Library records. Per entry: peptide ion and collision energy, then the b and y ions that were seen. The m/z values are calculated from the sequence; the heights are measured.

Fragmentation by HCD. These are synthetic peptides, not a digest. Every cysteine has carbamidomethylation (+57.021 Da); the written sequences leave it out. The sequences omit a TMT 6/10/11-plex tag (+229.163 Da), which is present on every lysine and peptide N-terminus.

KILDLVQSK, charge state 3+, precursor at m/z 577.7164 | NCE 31
294.218 5 b1 2+
296.187 4 y3 2+
350.760 8 b2 2+
376.276 8 y1
407.302 15 b3 2+
463.308 24 y2
464.815 100 b4 2+
521.357 39 b5 2+
570.891 51 b6 2+
587.428 1 b1
591.366 40 y3
634.921 24 b7 2+
678.437 5 b8 2+
690.435 15 y4
803.519 32 y5
918.546 11 y6
928.623 6 b4
1031.630 5 y7
1041.707 5 b5
1140.776 6 b6
1144.714 2 y8

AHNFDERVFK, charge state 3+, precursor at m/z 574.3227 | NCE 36
276.658 5 b3 2+
301.207 8 b1
350.192 1 b4 2+
376.276 14 y1
389.760 13 y4 2+
407.706 6 b5 2+
438.266 7 b2
454.282 100 y5 2+
472.227 1 b6 2+
511.795 1 y6 2+
523.344 16 y2
550.278 6 b7 2+
552.309 7 b3
585.329 1 y7 2+
622.413 13 y3
642.351 2 y8 2+
673.346 1 b9 2+
699.378 4 b4
710.880 8 y9 2+
814.405 47 b5
907.556 1 y5
943.447 3 b6

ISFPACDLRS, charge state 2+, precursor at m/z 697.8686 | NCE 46
262.151 11 y2
343.254 44 b1
375.235 100 y3
430.286 67 b2
490.262 5 y4
577.355 70 b3
650.293 3 y5
674.407 6 b4
721.330 4 y6
745.445 17 b5
818.383 12 y7
905.475 2 b6
965.451 14 y8
1020.502 12 b7
1052.483 9 y9

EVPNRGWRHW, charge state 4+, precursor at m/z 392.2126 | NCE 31
205.097 8 y1
342.156 6 y2
359.213 100 b1
370.190 7 y8 3+
408.898 18 b8 3+
441.753 2 b6 2+
454.584 8 b9 3+
458.281 28 b2
498.257 6 y3
506.255 18 y7 2+
534.793 5 b7 2+
554.781 85 y8 2+
612.844 23 b8 2+
741.358 8 y5

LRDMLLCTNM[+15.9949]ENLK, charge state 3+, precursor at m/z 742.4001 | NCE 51
250.181 14 b2 2+
307.695 100 b3 2+
343.254 24 b1
373.215 26 b4 2+
376.276 84 y1
429.757 16 b5 2+
486.299 11 b6 2+
489.360 21 y2
499.355 13 b2
566.314 6 b7 2+
603.403 13 y3
614.382 26 b3
673.860 3 b9 2+
732.445 6 y4
745.423 16 b4
858.507 20 b5
971.591 7 b6

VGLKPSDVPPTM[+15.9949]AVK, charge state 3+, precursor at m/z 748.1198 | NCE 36
329.239 5 b1
376.276 13 y1
386.260 2 b2
428.805 11 b4 2+
446.262 3 y6 2+
475.344 7 y2
494.789 26 y7 2+
499.344 3 b3
520.847 2 b6 2+
546.381 8 y3
578.361 100 b7 2+
627.895 29 b8 2+
676.421 11 b9 2+
693.417 2 y4
775.471 2 b11 2+
794.464 2 y5
856.602 8 b4
891.517 6 y6
957.560 1 y14 2+
988.570 8 y7
1087.638 3 y8
1155.714 28 b7
1254.782 13 b8
1386.750 1 y11

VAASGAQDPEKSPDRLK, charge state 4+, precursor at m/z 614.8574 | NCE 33
323.234 5 y3 2+
329.239 2 b1
400.276 1 b2
434.615 4 y7 3+
471.313 2 b3
509.980 85 y9 3+
558.345 1 b4
615.366 100 b5
686.403 6 b6
710.064 4 y16 3+
764.467 6 y9 2+
814.462 1 b7
821.980 2 y10 2+
906.481 2 b14 2+
929.489 21 b8

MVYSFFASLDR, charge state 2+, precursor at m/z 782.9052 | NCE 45
175.119 100 y1
290.146 9 y2
361.211 83 b1
403.230 4 y3
460.279 42 b2
490.262 6 y4
561.299 7 y5
623.342 25 b3
708.367 5 y6
710.374 42 b4
855.436 3 y7
857.443 19 b5
942.468 5 y8
1004.511 4 b6
1105.531 4 y9
1204.600 3 y10

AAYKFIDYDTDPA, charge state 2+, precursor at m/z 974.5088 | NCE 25
187.108 5 y2
302.135 1 y3
576.863 3 b6 2+
634.376 13 b7 2+
715.908 3 b8 2+
773.421 15 b9 2+
823.945 5 b10 2+
881.459 100 b11 2+
929.985 3 b12 2+
1267.745 1 b7
1761.910 1 b11

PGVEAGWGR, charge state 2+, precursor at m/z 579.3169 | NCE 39
175.119 82 y1
232.140 15 y2
384.244 26 b2
418.220 8 y3
475.241 15 y4
483.313 37 b3
546.278 83 y5
612.355 77 b4
675.321 25 y6
683.393 35 b5
740.414 100 b6
774.389 11 y7
831.411 35 y8
926.493 16 b7

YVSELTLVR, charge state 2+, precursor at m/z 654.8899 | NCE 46
175.119 91 y1
274.187 11 y2
387.271 9 y3
393.234 55 b1
488.319 6 y4
492.302 36 b2
579.334 29 b3
601.403 19 y5
708.377 100 b4
730.446 3 y6
817.478 9 y7
821.461 36 b5
916.546 10 y8
922.508 16 b6
1035.592 2 b7

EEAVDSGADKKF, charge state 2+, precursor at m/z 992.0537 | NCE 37
359.213 30 b1
488.255 45 b2
523.344 16 y2
559.292 53 b3
562.347 6 y6 2+
605.863 36 y7 2+
658.361 32 b4
730.885 8 b10 2+
748.430 9 y10 2+
773.388 94 b5
812.951 10 y11 2+
860.420 10 b6
880.602 100 y3
909.514 21 b11 2+
917.441 12 b7
995.629 14 y4
1066.666 11 y5
1103.505 73 b9
1123.688 14 y6
1210.720 82 y7
1325.747 40 y8
1424.815 19 y9
1460.763 9 b10
1495.852 23 y10
1624.895 15 y11

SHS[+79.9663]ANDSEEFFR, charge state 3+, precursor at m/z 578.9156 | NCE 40
175.119 100 y1
227.634 33 b2 2+
311.133 17 b3 2+
317.202 35 b1
322.187 24 y2
346.652 3 b4 2+
454.261 38 b2
469.256 57 y3
598.298 57 y4
727.341 32 y5
814.373 50 y6
929.400 23 y7
1043.443 14 y8

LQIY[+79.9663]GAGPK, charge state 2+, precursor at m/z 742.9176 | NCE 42
343.254 73 b1
376.276 19 y1
471.313 100 b2
473.328 51 y2
530.350 56 y3
584.397 30 b3
601.387 15 y4
658.409 31 y5
827.427 9 b4
884.448 10 b5
901.438 10 y6
955.485 9 b6
1012.507 5 b7
1014.522 6 y7